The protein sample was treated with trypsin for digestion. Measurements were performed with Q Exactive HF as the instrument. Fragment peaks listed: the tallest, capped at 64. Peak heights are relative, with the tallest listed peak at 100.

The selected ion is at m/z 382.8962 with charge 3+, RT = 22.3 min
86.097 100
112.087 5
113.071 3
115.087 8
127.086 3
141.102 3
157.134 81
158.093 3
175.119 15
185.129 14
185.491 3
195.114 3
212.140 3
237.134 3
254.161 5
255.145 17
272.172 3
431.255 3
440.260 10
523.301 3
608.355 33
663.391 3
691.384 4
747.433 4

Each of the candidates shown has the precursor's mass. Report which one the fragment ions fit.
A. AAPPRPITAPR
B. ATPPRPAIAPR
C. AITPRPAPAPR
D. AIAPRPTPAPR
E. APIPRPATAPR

C (AITPRPAPAPR). Matched ions (b and y): 2 for A, 4 for B, 6 for C, 4 for D and 2 for E.

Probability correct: 99%
Fragment assignments: immonium L/I = 86.097 | a2 = 157.134 | y6 = 608.355 | y2-NH3 = 255.145 | y1 = 175.119 | b2 = 185.129 | y4 = 440.260 | y2-H2O = 254.161 | immonium R-NH3 = 112.087 | y7-NH3 = 747.433 | y1-NH3 = 158.093 | y2 = 272.172 | y8²⁺ = 431.255